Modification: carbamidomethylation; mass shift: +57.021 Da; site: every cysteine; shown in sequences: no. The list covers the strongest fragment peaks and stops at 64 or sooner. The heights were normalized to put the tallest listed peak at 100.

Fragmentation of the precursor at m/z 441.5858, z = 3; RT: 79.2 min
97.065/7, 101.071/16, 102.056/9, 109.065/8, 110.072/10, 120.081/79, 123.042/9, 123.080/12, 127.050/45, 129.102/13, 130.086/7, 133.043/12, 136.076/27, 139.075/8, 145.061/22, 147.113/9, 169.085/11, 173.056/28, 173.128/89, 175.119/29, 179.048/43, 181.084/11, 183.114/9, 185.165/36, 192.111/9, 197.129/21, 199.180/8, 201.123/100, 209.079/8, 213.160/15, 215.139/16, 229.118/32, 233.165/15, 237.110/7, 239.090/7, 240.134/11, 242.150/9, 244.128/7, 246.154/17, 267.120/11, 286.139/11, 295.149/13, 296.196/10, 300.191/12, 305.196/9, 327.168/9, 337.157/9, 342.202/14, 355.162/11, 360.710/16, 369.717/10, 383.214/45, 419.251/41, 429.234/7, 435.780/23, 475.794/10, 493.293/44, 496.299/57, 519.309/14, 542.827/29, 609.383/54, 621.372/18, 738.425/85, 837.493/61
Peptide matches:
  GDLSIVEILHAR, probability 99%
Error: +0.1 ppm
Explained intensity: 40%
Cleavages seen: 10 of 11
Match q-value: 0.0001
Protein match: Ankyrin repeat protein 3 (GL50803_0061564, A0A644EY11)
Species: Giardia intestinalis
Order not fixed by the main ion series: G1-D2
What each peak is:
  102.056 imm. E
  110.072 imm. H
  145.061 a2
  173.056 b2
  175.119 y1
  192.111 y3++
  246.154 y2
  286.139 b3
  300.191 internal-SIV
  305.196 y5++
  342.202 internal-IVE
  355.162 b4-H2O
  360.710 y6-H2O++
  369.717 y6++
  383.214 y3
  419.251 y7++
  429.234 internal-DLSI
  475.794 y8++
  496.299 y4
  519.309 y9++
  609.383 y5
  738.425 y6
  837.493 y7

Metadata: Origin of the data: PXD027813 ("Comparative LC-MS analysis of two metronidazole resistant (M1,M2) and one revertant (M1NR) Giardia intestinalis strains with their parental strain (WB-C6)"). The sample analysed here came from Giardia lamblia ATCC 50803. For digestion, trypsin was used. The measurements used Q Exactive Plus as the mass spectrometer and HCD for fragmentation.